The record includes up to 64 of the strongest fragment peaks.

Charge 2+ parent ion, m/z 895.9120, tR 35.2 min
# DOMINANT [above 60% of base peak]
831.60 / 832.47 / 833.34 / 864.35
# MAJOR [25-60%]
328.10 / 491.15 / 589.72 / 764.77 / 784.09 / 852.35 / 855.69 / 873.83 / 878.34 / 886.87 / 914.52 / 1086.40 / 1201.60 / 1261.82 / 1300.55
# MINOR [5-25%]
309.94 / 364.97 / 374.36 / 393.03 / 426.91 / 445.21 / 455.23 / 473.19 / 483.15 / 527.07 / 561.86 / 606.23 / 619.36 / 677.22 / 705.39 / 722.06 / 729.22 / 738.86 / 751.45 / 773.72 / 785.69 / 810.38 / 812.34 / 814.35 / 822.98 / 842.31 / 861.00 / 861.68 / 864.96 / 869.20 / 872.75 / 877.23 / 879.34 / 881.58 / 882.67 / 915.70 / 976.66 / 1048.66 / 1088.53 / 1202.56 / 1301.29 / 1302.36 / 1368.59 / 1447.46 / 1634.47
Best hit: M[Oxidation]DEVVDGDYQNYKAK [almost certain, 99%]
PTMs: oxidation on M1; Elemental formula: C76H115N19O29S; Calculated monoisotopic mass: 1789.7829 Da; Observed mass: 1789.809 Da; Residues whose order the peaks leave open: M1-V4, G7-D8, Q10-K15
Labelled peaks: 473.19 b4-H2O, 491.15 b4, 606.23 y5-NH3, 677.22 a6, 705.39 b6, 751.45 y6, 877.23 b8, 886.87 p-H2O++, 914.52 y7, 915.70 y7 iso1, 1086.40 y9, 1201.60 y10, 1202.56 y10 iso1, 1300.55 y11

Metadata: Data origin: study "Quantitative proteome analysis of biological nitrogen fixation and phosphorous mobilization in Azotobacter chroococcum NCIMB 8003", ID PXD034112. Recorded for this sample: organism: Azotobacter chroococcum; strain: NCIMB 8003; material: cells. The sample was digested using trypsin. Fragmentation by CID; spectra measured on Orbitrap Fusion. Expect fragment mass errors of up to 0.5 m/z.